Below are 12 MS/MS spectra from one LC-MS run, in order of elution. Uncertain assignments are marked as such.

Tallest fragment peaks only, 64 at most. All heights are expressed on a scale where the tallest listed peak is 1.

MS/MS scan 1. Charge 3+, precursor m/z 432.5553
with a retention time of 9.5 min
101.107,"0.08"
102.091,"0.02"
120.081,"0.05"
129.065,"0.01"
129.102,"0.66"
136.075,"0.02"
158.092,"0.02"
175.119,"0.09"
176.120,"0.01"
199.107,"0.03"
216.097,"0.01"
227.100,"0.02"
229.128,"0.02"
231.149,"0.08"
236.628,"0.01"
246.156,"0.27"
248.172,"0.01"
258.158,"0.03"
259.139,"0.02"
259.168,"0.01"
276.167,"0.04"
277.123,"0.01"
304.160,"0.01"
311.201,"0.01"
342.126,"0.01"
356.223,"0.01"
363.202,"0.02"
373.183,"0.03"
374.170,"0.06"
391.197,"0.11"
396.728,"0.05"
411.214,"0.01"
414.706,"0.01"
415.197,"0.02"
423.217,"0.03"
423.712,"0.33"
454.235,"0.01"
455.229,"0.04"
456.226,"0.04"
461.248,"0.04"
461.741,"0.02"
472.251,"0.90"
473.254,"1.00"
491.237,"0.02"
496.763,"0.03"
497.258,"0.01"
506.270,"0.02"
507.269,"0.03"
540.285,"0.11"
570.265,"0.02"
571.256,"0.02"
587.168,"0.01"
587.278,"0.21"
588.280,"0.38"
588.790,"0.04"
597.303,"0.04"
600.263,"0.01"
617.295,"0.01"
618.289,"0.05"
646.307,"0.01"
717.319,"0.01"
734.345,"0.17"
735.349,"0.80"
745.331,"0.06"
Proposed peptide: TNSAEYRVQAR selected as M+1
Confidence: very likely
Fragment annotation:
- 175.119: y1
- 246.156: y2
- 396.728: y6^2
- 461.248: y7^2
- 496.763: y8^2
- 540.285: y9^2
- 597.303: y10^2
- 216.097: b2
- 374.170: b4
- 158.092: y1-NH3
- 229.128: y2-NH3
- 588.790: y10-NH3^2
- 136.075: immonium Y
- 176.120: y1 M+1

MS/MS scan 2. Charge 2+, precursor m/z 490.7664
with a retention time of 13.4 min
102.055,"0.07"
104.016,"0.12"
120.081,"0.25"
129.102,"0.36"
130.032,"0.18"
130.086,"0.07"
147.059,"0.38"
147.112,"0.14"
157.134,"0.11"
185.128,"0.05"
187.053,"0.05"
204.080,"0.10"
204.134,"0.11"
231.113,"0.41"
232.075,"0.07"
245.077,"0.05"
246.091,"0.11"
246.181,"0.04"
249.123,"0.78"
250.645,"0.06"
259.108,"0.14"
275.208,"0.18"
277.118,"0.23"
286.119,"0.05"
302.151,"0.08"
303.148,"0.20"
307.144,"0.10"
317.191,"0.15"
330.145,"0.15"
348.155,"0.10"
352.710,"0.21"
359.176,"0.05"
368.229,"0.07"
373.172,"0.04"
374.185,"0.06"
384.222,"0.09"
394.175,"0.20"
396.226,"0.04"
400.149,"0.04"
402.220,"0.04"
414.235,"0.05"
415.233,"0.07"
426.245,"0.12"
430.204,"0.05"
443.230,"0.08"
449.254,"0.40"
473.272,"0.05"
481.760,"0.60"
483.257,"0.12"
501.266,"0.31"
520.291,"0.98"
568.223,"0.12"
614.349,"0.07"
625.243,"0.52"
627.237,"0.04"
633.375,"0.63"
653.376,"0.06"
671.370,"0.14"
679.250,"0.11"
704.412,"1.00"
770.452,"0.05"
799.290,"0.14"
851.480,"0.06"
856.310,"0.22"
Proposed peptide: EFALAC[Propionamide]KK
Confidence: very likely
Fragment annotation:
- 147.112: y1
- 275.208: y2
- 449.254: y3
- 520.291: y4
- 633.375: y5
- 317.191: y5^2
- 704.412: y6
- 352.710: y6^2
- 851.480: y7
- 426.245: y7^2
- 277.118: b2
- 348.155: b3
- 129.102: y1-H2O
- 130.086: y1-NH3
- 259.108: b2-H2O
- 330.145: b3-H2O
- 443.230: b4-H2O
- 102.055: a1
- 249.123: a2
- 481.760: p-H2O^2
- 157.134: internal AL-CO
- 185.128: internal AL
- 246.091: internal AC[Propionamide]
- 303.148: internal C[Propionamide]K
- 359.176: internal LAC[Propionamide]
- 374.185: internal AC[Propionamide]K
- 120.081: immonium F

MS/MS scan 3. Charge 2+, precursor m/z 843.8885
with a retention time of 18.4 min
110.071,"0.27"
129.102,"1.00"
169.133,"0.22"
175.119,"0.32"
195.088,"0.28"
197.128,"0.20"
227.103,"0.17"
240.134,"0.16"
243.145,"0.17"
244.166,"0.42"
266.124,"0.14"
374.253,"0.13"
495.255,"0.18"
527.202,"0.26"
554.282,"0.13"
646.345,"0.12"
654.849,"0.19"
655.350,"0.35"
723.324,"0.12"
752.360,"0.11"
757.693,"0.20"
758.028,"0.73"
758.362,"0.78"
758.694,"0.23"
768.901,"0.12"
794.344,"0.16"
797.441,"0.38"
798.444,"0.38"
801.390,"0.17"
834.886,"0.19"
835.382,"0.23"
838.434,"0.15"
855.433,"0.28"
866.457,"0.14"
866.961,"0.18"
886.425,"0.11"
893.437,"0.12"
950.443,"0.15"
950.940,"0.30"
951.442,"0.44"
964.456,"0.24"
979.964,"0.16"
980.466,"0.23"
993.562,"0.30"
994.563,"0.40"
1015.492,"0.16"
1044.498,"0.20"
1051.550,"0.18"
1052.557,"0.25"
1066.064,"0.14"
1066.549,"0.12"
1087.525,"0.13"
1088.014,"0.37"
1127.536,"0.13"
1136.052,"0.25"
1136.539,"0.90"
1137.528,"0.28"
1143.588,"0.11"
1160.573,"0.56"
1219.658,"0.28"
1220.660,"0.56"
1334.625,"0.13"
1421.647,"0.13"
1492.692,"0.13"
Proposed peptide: HGASC[Propionamide]PVGLGVSCSADR
Confidence: very likely
Fragment annotation:
- 175.119: y1
- 794.344: y8
- 964.456: y10
- 1160.573: y12
- 1334.625: y13
- 1421.647: y14
- 1492.692: y15
- 195.088: b2
- 266.124: b3
- 527.202: b5
- 723.324: b7
- 893.437: b9
- 950.443: b10
- 1136.539: b12
- 834.886: p-H2O^2
- 835.382: p-NH3^2
- 110.071: immonium H

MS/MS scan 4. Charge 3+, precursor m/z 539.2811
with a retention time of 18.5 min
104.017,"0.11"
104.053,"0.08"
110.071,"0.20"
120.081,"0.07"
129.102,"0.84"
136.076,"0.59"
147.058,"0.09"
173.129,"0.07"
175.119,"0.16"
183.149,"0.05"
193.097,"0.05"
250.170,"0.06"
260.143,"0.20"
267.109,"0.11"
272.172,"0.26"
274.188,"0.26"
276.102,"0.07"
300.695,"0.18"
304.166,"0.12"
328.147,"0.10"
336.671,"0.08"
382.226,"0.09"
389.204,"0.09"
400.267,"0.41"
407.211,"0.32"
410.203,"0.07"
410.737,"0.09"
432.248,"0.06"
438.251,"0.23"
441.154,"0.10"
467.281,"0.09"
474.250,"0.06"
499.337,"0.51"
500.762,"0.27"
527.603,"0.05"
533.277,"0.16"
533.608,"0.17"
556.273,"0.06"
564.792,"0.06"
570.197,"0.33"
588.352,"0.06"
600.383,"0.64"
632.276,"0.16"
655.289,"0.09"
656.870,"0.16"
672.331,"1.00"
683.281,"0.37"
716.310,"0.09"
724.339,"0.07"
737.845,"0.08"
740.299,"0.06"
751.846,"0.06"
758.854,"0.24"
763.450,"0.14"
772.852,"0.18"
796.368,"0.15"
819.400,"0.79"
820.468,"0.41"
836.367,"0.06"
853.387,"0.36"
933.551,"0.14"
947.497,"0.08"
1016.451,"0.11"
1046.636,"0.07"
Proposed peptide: C[Propionamide]EHEILGYTVKPR
Confidence: likely
Fragment annotation:
- 175.119: y1
- 272.172: y2
- 400.267: y3
- 499.337: y4
- 250.170: y4^2
- 600.383: y5
- 300.695: y5^2
- 763.450: y6
- 382.226: y6^2
- 820.468: y7
- 410.737: y7^2
- 933.551: y8
- 467.281: y8^2
- 1046.636: y9
- 656.870: y11^2
- 438.251: y11^3
- 441.154: b3
- 570.197: b4
- 683.281: b5
- 796.368: b6
- 853.387: b7
- 1016.451: b8
- 147.058: a1
- 276.102: a2
- 655.289: a5
- 533.277: p-H2O^3
- 533.608: p-NH3^3
- 267.109: internal EH
- 110.071: immonium H
- 136.076: immonium Y

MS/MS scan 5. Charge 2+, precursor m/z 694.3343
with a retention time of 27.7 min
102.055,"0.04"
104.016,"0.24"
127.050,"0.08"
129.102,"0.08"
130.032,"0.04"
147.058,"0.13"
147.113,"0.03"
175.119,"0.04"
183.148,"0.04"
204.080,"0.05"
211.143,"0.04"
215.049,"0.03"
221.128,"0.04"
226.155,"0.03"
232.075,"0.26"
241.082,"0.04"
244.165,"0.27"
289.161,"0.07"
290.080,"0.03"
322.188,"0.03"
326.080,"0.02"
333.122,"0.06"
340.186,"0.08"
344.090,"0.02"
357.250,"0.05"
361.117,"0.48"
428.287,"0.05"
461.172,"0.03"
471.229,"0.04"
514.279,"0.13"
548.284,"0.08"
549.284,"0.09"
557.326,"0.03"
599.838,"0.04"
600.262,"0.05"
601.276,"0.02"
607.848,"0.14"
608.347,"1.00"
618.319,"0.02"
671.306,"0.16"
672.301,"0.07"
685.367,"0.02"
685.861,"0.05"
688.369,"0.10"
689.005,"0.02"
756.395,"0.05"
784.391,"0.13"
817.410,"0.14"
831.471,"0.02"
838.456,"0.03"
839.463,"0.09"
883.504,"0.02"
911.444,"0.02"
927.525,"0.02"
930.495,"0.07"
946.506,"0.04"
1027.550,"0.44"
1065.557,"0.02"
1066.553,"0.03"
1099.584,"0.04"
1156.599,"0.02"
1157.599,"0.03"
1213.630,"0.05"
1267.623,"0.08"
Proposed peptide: C[Propionamide]GEPLEMEALPK
Confidence: likely
Fragment annotation:
- 147.113: y1
- 244.165: y2
- 357.250: y3
- 428.287: y4
- 557.326: y5
- 688.369: y6
- 817.410: y7
- 930.495: y8
- 1027.550: y9
- 514.279: y9^2
- 1156.599: y10
- 232.075: b2
- 361.117: b3
- 129.102: y1-H2O
- 226.155: y2-H2O
- 147.058: a1
- 204.080: a2
- 333.122: a3
- 183.148: internal PL-CO
- 211.143: internal PL
- 340.186: internal EPL
- 461.172: internal EMEA
- 471.229: internal PLEM
- 671.306: internal PLEMEA
- 102.055: immonium E
- 1157.599: y10 M+1

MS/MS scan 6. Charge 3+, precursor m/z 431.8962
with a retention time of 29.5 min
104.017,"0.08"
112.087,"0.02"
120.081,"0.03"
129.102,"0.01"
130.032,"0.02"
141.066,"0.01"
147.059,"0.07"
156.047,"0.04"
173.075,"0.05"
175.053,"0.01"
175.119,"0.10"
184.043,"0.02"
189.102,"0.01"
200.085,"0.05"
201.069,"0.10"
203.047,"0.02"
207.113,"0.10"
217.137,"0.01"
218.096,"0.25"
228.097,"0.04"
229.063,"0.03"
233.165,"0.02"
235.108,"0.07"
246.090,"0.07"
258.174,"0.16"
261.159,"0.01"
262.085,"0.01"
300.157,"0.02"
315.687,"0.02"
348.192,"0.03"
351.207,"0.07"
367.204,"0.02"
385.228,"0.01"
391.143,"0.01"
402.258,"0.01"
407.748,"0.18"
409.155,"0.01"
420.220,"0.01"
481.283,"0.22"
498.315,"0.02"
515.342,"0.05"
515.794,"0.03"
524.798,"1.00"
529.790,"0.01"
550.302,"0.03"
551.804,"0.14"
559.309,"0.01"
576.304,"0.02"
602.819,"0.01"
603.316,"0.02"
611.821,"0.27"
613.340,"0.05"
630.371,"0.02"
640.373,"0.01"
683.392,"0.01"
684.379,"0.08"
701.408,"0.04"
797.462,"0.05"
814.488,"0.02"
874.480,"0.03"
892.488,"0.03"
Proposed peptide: AC[Propionamide]SFLADLARR
Confidence: likely
Fragment annotation:
- 175.119: y1
- 402.258: y3
- 515.342: y4
- 258.174: y4^2
- 630.371: y5
- 315.687: y5^2
- 701.408: y6
- 351.207: y6^2
- 814.488: y7
- 407.748: y7^2
- 481.283: y8^2
- 524.798: y9^2
- 611.821: y10^2
- 246.090: b2
- 385.228: y3-NH3
- 498.315: y4-NH3
- 613.340: y5-NH3
- 683.392: y6-H2O
- 684.379: y6-NH3
- 797.462: y7-NH3
- 515.794: y9-H2O^2
- 602.819: y10-H2O^2
- 218.096: a2
- 207.113: internal SF-CO
- 233.165: internal FL-CO
- 235.108: internal SF
- 261.159: internal FL
- 262.085: internal C[Propionamide]S
- 300.157: internal LAD
- 348.192: internal SFL
- 391.143: internal C[Propionamide]SF-H2O
- 409.155: internal C[Propionamide]SF
- 112.087: immonium R-NH3
- 120.081: immonium F

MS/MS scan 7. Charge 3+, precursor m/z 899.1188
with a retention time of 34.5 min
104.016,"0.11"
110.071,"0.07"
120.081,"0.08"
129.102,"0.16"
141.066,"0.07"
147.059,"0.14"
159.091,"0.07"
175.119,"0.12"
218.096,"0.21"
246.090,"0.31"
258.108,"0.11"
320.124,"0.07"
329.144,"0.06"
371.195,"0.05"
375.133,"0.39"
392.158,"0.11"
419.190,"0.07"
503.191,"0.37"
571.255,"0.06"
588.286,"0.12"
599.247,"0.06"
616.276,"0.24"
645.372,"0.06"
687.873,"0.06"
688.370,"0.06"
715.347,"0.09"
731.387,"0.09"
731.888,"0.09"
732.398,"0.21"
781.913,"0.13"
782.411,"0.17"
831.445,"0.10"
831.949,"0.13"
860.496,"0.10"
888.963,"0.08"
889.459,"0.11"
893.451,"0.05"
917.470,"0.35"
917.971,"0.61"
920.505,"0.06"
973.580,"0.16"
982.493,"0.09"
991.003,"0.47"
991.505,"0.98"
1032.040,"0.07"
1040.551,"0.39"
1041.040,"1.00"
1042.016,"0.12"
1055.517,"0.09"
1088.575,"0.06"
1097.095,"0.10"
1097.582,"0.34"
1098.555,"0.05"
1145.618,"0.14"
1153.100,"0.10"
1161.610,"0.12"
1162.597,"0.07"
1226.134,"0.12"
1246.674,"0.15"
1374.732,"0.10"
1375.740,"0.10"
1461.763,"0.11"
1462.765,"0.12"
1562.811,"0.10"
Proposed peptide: C[Propionamide]AEQIVFGDVTSGATGDIKSATNLAR
Confidence: likely
Fragment annotation:
- 175.119: y1
- 645.372: y6
- 732.398: y7
- 860.496: y8
- 973.580: y9
- 1145.618: y11
- 1246.674: y12
- 1374.732: y14
- 687.873: y14^2
- 1461.763: y15
- 731.387: y15^2
- 1562.811: y16
- 781.913: y16^2
- 831.445: y17^2
- 888.963: y18^2
- 917.470: y19^2
- 991.003: y20^2
- 1040.551: y21^2
- 1097.095: y22^2
- 246.090: b2
- 375.133: b3
- 503.191: b4
- 616.276: b5
- 715.347: b6
- 1088.575: y22-NH3^2
- 599.247: b5-NH3
- 147.059: a1
- 218.096: a2
- 893.451: p-NH3^3
- 258.108: internal EQ
- 320.124: internal FGD
- 329.144: internal AEQ
- 371.195: internal EQI
- 419.190: internal VFGD
- 120.081: immonium F
- 688.370: y14^2 M+1
- 731.888: y15^2 M+1
- 782.411: y16^2 M+1
- 831.949: y17^2 M+1
- 889.459: y18^2 M+1
- 917.971: y19^2 M+1
- 991.505: y20^2 M+1
- 1375.740: y14 M+1
- 1462.765: y15 M+1

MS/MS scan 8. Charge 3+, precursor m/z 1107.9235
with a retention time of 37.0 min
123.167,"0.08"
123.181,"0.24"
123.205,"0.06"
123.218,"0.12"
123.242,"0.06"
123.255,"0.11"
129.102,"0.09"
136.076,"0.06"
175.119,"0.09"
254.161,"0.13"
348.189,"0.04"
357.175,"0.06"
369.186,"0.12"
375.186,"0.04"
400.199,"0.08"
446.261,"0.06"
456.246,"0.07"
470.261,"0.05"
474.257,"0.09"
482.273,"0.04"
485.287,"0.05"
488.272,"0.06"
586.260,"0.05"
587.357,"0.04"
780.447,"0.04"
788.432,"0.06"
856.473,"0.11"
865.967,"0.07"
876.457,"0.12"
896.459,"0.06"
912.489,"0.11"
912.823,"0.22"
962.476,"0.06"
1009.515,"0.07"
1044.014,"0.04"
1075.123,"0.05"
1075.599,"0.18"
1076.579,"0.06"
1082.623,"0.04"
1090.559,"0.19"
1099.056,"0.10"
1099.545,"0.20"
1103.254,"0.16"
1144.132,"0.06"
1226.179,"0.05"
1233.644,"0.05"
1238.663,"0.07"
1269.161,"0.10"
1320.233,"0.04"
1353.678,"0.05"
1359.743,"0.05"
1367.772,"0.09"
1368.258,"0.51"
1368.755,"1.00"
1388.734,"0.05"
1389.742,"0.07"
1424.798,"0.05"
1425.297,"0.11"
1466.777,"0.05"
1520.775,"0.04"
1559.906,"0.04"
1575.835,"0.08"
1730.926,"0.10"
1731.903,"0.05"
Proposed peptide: VSSSLLPTSYHPGIVSHPLHELLPEGIVWR selected as M+1
Confidence: toss-up
Other contenders: NAAMAIAAAQFAGLNVKQLADSMSLFEGVARR - long shot
More than one sequence is compatible with the scan.
Fragment annotation, assuming the first:
- 175.119: y1
- 856.473: y7
- 485.287: y8^2
- 1082.623: y9
- 474.257: b5
- 456.246: b5-H2O
- 446.261: a5
- 136.076: immonium Y

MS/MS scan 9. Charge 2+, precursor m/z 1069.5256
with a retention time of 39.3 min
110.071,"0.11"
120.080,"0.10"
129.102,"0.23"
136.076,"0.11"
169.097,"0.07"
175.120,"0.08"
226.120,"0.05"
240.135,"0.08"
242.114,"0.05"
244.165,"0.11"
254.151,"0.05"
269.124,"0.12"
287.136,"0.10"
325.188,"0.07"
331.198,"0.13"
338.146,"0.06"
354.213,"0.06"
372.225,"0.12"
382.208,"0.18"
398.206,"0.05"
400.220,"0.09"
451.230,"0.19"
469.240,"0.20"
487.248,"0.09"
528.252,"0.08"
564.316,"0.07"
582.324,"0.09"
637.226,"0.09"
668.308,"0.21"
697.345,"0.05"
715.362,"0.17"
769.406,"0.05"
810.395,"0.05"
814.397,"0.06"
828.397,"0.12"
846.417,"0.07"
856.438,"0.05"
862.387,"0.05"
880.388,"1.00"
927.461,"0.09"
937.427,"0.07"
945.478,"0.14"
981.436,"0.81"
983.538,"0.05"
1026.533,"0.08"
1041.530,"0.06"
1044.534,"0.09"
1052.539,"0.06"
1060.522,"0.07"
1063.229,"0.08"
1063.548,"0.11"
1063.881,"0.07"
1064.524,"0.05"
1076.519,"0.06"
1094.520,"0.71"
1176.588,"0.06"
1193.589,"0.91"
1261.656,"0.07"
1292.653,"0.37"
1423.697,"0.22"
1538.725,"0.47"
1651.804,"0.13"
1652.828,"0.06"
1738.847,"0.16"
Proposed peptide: AAGSLSIDMVVLTPDC[Propionamide]YSPK
Confidence: likely
Fragment annotation:
- 244.165: y2
- 331.198: y3
- 668.308: y5
- 880.388: y7
- 981.436: y8
- 1094.520: y9
- 1193.589: y10
- 1292.653: y11
- 1423.697: y12
- 1538.725: y13
- 1651.804: y14
- 1738.847: y15
- 287.136: b4
- 400.220: b5
- 487.248: b6
- 715.362: b8
- 945.478: b10
- 1044.534: b11
- 129.102: y1-H2O
- 1076.519: y9-H2O
- 269.124: b4-H2O
- 382.208: b5-H2O
- 469.240: b6-H2O
- 582.324: b7-H2O
- 697.345: b8-H2O
- 828.397: b9-H2O
- 927.461: b10-H2O
- 1026.533: b11-H2O
- 372.225: a5
- 1060.522: p-H2O^2
- 637.226: internal PDC[Propionamide]YS
- 136.076: immonium Y

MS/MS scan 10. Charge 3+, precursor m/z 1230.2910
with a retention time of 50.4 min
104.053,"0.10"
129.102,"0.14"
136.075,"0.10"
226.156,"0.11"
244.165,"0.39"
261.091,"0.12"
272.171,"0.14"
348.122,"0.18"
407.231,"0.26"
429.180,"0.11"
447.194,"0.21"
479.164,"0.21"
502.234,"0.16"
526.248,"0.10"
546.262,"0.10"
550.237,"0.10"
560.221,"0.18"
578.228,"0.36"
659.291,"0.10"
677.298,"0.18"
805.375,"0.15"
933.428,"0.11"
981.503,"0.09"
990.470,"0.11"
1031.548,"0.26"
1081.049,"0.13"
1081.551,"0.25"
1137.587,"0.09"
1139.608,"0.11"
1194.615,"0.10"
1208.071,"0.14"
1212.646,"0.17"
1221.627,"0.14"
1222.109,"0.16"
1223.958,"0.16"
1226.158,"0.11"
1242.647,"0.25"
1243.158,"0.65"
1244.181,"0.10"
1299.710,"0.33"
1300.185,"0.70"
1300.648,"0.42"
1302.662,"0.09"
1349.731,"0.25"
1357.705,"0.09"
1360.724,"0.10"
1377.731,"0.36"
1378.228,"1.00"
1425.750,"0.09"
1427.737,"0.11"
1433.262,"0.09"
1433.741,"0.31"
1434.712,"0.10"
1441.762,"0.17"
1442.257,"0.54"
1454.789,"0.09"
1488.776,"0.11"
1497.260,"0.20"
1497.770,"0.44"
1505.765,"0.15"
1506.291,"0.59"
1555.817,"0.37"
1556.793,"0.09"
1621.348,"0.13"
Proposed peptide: VSMEMVQQGVN[Deamidated]PLIEEEMARLGTIPEVAEVYPK selected as M+1
Confidence: very likely
Fragment annotation:
- 244.165: y2
- 407.231: y3
- 1031.548: y9
- 1081.049: y19^2
- 1137.587: y20^2
- 1242.647: y22^2
- 1300.185: y23^2
- 1349.731: y24^2
- 1378.228: y25^2
- 1442.257: y26^2
- 1506.291: y27^2
- 1555.817: y28^2
- 1621.348: y29^2
- 447.194: b4
- 578.228: b5
- 677.298: b6
- 805.375: b7
- 933.428: b8
- 1222.109: b22^2
- 129.102: y1-H2O
- 226.156: y2-H2O
- 1433.262: y26-H2O^2
- 1433.741: y26-NH3^2
- 1497.260: y27-H2O^2
- 1497.770: y27-NH3^2
- 429.180: b4-H2O
- 560.221: b5-H2O
- 659.291: b6-H2O
- 550.237: a5
- 1223.958: p-H2O^3
- 261.091: internal ME
- 348.122: internal SME
- 479.164: internal SMEM
- 104.053: immonium M
- 136.075: immonium Y
- 1081.551: y19^2 M+1
- 1243.158: y22^2 M+1

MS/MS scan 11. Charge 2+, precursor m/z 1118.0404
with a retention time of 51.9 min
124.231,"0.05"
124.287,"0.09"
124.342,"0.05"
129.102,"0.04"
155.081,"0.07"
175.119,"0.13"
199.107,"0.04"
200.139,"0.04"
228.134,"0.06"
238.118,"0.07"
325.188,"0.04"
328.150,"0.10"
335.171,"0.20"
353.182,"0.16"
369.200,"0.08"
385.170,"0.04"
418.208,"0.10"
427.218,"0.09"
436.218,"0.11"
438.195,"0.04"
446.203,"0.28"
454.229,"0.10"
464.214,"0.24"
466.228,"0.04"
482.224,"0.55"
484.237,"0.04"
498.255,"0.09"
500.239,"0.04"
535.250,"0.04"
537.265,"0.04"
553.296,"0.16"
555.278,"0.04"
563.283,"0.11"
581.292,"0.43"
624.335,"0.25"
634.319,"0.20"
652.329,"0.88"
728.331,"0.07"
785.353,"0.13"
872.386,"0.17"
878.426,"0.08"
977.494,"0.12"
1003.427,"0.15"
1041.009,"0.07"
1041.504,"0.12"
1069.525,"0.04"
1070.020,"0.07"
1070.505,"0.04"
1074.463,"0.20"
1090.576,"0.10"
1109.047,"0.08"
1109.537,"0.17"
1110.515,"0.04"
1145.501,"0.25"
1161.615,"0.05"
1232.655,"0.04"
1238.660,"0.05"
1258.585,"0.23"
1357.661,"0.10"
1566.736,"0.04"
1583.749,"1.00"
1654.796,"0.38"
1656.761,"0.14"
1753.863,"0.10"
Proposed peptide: PGPTEVAPEVLAAMSGPMMGHR
Confidence: near certain
Fragment annotation:
- 175.119: y1
- 369.200: y3
- 500.239: y4
- 728.331: y6
- 785.353: y7
- 872.386: y8
- 1003.427: y9
- 1074.463: y10
- 1145.501: y11
- 1258.585: y12
- 1357.661: y13
- 1583.749: y15
- 1654.796: y16
- 1753.863: y17
- 1041.009: y20^2
- 155.081: b2
- 353.182: b4
- 482.224: b5
- 581.292: b6
- 652.329: b7
- 878.426: b9
- 977.494: b10
- 1090.576: b11
- 1161.615: b12
- 1232.655: b13
- 335.171: b4-H2O
- 464.214: b5-H2O
- 563.283: b6-H2O
- 634.319: b7-H2O
- 325.188: a4
- 454.229: a5
- 553.296: a6
- 624.335: a7
- 199.107: internal PT
- 328.150: internal PTE
- 385.170: internal GPTE
- 427.218: internal PTEV
- 498.255: internal PTEVA
- 1041.504: y20^2 M+1

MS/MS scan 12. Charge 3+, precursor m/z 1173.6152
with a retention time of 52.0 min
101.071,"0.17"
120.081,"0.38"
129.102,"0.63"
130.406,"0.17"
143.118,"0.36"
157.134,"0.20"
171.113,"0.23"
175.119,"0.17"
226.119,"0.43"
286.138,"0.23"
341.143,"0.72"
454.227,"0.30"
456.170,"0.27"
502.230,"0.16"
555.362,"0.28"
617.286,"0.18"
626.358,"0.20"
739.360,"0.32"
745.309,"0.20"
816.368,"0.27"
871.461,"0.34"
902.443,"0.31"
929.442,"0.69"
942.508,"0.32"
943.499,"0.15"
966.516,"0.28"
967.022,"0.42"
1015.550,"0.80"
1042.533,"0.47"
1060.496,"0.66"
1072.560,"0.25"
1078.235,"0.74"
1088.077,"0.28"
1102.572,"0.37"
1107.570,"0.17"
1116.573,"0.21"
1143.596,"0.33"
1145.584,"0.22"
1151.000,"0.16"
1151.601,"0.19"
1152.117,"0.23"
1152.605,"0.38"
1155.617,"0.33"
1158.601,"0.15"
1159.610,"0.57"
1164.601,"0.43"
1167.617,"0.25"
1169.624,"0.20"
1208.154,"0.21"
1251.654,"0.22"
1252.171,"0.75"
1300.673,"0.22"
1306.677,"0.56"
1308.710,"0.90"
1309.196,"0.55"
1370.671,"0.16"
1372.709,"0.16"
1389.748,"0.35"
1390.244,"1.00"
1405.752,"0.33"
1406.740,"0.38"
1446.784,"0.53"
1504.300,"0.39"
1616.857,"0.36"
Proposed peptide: GLDPQDLYLSLQLEPDKSVVFGSPWTNSLGIK selected as M+2
Confidence: toss-up
Other contenders: GLDPQDLYLSLQ[Deamidated]LEPDKSVVFGSPWTNSLGIK selected as M+1 - toss-up
The extra dalton could be deamidation or an isotope peak.
Fragment annotation, assuming the first:
- 1015.550: y9
- 1102.572: y10
- 1159.610: y11
- 1306.677: y12
- 1405.752: y13
- 966.516: y18^2
- 1151.601: y21^2
- 1208.154: y22^2
- 1389.748: y25^2
- 171.113: b2
- 286.138: b3
- 739.360: b7
- 902.443: b8
- 1251.654: b23^2
- 129.102: y1-H2O
- 143.118: a2
- 341.143: internal DPQ
- 454.227: internal LDPQ
- 456.170: internal DPQD
- 101.071: immonium Q
- 120.081: immonium F
- 967.022: y18^2 M+1
- 1390.244: y25^2 M+1

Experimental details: Species of origin: Akkermansia muciniphila ATCC BAA-835. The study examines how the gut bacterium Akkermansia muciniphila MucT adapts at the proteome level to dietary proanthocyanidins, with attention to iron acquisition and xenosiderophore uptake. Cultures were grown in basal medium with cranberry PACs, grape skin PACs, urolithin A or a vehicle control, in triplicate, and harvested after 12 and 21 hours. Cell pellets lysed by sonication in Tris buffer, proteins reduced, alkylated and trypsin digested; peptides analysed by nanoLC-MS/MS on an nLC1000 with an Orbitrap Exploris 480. Proteolytic enzyme: trypsin. The instrument was Orbitrap Exploris 480, and the fragmentation method was HCD.